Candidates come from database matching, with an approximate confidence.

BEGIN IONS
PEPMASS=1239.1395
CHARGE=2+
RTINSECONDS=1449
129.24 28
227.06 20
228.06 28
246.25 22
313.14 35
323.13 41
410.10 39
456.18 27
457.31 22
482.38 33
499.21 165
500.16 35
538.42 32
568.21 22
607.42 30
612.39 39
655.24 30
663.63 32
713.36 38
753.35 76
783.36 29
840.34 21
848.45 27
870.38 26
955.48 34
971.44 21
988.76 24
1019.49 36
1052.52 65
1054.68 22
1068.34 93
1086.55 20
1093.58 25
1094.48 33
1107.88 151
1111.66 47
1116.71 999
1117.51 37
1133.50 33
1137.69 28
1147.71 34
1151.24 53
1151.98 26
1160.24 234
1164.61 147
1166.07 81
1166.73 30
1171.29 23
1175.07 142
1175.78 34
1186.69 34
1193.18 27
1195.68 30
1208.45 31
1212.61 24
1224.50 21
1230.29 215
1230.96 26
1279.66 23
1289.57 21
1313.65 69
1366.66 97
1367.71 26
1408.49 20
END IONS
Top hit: SASPPQSQSKLSDSYSNTLPVRK
ID confidence: near certain, 99%
Modifications: none
Precursor error: +3.5 ppm
Explained intensity: 65%
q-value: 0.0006
Measured neutral mass: 2476.264 Da
Residues the ladder does not order: K10-L11, S14-N17, P20-R22
Fragment matches: 228.06 -> b3-H2O, 482.38 -> y4-NH3, 499.21 -> y4, 500.16 -> y4 isotope, 568.21 -> b6, 612.39 -> y5, 655.24 -> b7, 713.36 -> y6, 783.36 -> b8, 870.38 -> b9, 955.48 -> y17^2+, 1019.49 -> y18^2+, 1068.34 -> y19^2+, 1093.58 -> b11-H2O, 1094.48 -> b11-NH3, 1111.66 -> b11, 1116.71 -> y20^2+, 1160.24 -> y21^2+, 1164.61 -> y10, 1166.07 -> b22^2+, 1195.68 -> y22^2+, 1230.29 -> prec-H2O^2+, 1279.66 -> y11, 1313.65 -> b13, 1366.66 -> y12, 1367.71 -> y12 isotope

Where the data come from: The sample was sourced from Sus scrofa domesticus. Proteolysis was carried out with trypsin. Fragmentation was carried out by HCD. Fragments were measured at unit resolution, so match them within 0.5 m/z.